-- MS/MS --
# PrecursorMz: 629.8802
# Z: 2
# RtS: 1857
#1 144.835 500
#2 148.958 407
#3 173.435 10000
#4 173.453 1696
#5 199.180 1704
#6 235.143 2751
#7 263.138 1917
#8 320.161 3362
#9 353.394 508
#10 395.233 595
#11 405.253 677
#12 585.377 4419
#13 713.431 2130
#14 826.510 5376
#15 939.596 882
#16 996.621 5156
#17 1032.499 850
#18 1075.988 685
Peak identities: y7 826.510 | y9 996.621 | y5 585.377 | b3 320.161 | a2 235.143 | y6 713.431 | b2 263.138 | y8 939.596 | y7-NH3(2+) 405.253
Candidate: VYGIIQPITVR
Certainty: high
Other possibilities: none found
Modifications: none; Chemical formula: C59H99N15O15; Calculated monoisotopic mass: 1257.7445 Da; Error: +1.1 ppm; Backbone bonds with an ion: 5 of 10; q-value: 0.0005; Source protein: Stage 0 sporulation protein,DNA-binding protein Spo0J-like (CD630_36730, Q181S5); Measured neutral mass: 1257.746 Da; Order not shown by the fragments: V1-Y2, P7-R11

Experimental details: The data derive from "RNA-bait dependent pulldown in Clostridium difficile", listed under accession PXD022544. This one is from Clostridioides difficile 630. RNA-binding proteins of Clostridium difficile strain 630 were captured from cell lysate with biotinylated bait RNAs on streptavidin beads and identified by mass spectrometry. Conditions of this sample: strain: 630; material: cell lysate; extract: RNA-bait pull-down eluate (streptavidin beads). Proteins were subjected to digestion with trypsin. Fragmentation was carried out by HCD, with Orbitrap Fusion as the instrument.